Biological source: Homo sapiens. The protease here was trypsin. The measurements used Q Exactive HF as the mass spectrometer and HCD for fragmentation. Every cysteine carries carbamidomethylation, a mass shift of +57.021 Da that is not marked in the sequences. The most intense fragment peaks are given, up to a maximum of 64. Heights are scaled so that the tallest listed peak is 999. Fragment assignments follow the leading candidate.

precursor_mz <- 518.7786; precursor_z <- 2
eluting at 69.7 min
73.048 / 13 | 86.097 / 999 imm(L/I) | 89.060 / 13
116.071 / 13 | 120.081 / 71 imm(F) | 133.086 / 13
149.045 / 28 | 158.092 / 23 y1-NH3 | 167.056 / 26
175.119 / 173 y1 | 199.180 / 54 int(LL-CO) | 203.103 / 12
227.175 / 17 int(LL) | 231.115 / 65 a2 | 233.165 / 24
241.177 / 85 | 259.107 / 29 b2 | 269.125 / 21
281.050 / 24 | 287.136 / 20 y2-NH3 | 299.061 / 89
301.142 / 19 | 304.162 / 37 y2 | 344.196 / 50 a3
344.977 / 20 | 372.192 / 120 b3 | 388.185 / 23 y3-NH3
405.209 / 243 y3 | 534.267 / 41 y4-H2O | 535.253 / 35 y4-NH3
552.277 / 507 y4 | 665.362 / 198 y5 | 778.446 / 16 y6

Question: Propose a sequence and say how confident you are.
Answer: [Gln->pyro-Glu]-QFLLFTER [very strong]